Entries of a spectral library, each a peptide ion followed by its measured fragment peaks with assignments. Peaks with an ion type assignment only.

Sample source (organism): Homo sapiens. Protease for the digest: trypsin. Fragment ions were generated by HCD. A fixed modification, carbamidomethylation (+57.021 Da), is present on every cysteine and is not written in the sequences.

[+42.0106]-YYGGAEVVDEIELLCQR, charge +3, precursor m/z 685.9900
    175.12,572 (y1)
    178.09,131 (a1)
    303.18,181 (y2)
    341.15,130 (a2)
    344.15,150 (internal-VDE)
    463.21,635 (y3)
    483.19,156 (b4)
    554.22,365 (b5)
    576.29,606 (y4)
    683.26,999 (b6)
    689.37,557 (y5)
    782.33,629 (b7)
    818.41,985 (y6)
    881.40,204 (b8)
    1125.47,161 (b10)
    1175.57,196 (y9)
Est. probability: 0.90

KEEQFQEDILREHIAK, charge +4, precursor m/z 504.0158
    101.07,166 (immonium Q)
    102.06,106 (immonium E)
    110.07,153 (immonium H)
    120.08,999 (immonium F)
    129.10,373 (y1-H2O)
    130.09,143 (y1-NH3)
    147.11,212 (y1)
    200.14,59 (y2-H2O)
    201.12,112 (y2-NH3)
    218.15,241 (y2)
    240.13,69 (b2-H2O)
    258.14,44 (b2)
    331.23,53 (y3)
    369.18,45 (b3-H2O)
    490.31,77 (y8++)
    498.22,146 (b4-NH3)
    515.25,156 (b4)
    547.82,152 (y9++)
    603.33,66 (y10-H2O++)
    612.34,251 (y10++)
    645.28,52 (b5-NH3)
    662.32,77 (b5)
    667.86,245 (y11-NH3++)
    676.37,91 (y11++)
Est. probability: 0.99

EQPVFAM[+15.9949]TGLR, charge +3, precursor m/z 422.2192
    120.08,553 (immonium F)
    175.12,270 (y1)
    214.64,62 (y4-H2O++)
    240.10,566 (b2-H2O)
    241.08,103 (b2-NH3)
    258.11,228 (b2)
    288.15,74 (y5-H2O++)
    288.20,96 (y2)
    344.20,256 (internal-PVF)
    345.23,461 (y3)
    397.21,91 (y7-H2O++)
    415.24,165 (internal-PVFA)
    428.26,84 (y4-H2O)
    436.22,171 (b4-H2O)
    446.27,999 (y4)
    454.23,110 (b4)
    495.27,76 (y9-H2O++)
    504.28,70 (y9++)
    529.31,326 (y5-CH4SO)
    575.30,113 (y5-H2O)
    593.31,309 (y5)
    600.35,294 (y6-CH4SO)
    646.34,134 (y6-H2O)
    664.35,229 (y6)
    672.33,141 (b6)
    747.42,582 (y7-CH4SO)
    793.41,280 (y7-H2O)
    811.42,387 (y7)
    846.49,128 (y8-CH4SO)
    892.48,64 (y8-H2O)
    910.49,69 (y8)
Est. probability: 0.99

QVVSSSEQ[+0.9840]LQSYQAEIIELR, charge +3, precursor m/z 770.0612
    159.11,125 (internal-VS-CO)
    175.12,305 (y1)
    187.11,165 (internal-VS)
    199.14,222 (internal-VV)
    200.14,262 (a2)
    215.14,146 (internal-Q[+0.9840]L-CO)
    216.10,202 (internal-QS)
    227.18,114 (internal-II)
    228.13,222 (b2)
    243.13,117 (internal-Q[+0.9840]L)
    288.20,335 (y2)
    292.13,166 (internal-YQ)
    310.18,131 (b3-NH3)
    327.20,191 (b3)
    397.21,149 (b4-NH3)
    417.25,415 (y3)
    530.33,410 (y4)
    643.41,464 (y5)
    717.34,139 (b7)
    772.46,484 (y6)
    828.38,179 (b8-H2O)
    843.49,999 (y7)
    846.39,245 (b8)
    941.46,120 (b9-H2O)
    954.53,127 (y8-NH3)
    959.48,130 (b9)
    971.55,641 (y8)
    1134.62,344 (y9)
    1156.55,245 (b11-H2O)
    1221.65,548 (y10)
Est. probability: 0.90
Competing matches: QVVSSSEQLQ[+0.9840]SYQAEIIELR (0.05)